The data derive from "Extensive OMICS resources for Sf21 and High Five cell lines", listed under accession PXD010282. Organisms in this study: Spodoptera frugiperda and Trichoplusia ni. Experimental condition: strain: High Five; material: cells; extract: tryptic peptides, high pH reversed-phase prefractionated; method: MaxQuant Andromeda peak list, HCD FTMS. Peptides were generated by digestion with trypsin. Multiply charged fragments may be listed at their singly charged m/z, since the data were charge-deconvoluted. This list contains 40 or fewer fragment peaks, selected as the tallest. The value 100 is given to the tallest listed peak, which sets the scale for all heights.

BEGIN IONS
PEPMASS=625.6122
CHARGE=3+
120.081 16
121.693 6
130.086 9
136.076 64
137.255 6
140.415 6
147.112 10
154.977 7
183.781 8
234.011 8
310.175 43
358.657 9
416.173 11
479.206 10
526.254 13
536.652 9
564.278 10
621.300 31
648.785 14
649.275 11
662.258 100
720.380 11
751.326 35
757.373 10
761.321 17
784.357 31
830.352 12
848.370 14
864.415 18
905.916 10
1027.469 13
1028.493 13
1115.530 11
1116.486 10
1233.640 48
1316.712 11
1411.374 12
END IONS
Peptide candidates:
1) M[+15.9949]RDENVSYIDYYYK [99%]
Mods: oxidation on M1
Calculated monoisotopic mass: 1873.8193 Da
Error: -2.4 ppm
Explained intensity: 56%
Cleavages seen: 7 of 13
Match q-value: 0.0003
From protein: Piwi-like protein Siwi (LOC113497222, A0A7E5VWI4)
Ion assignments:
130.086	y1-NH3
136.076	Y immonium
147.112	y1
310.175	y2
416.173	b7-NH3²⁺
662.258	b5
751.326	y5
761.321	b6
784.357	b7-CH4SO
830.352	b7-H2O
848.370	b7
864.415	y6
1027.469	y7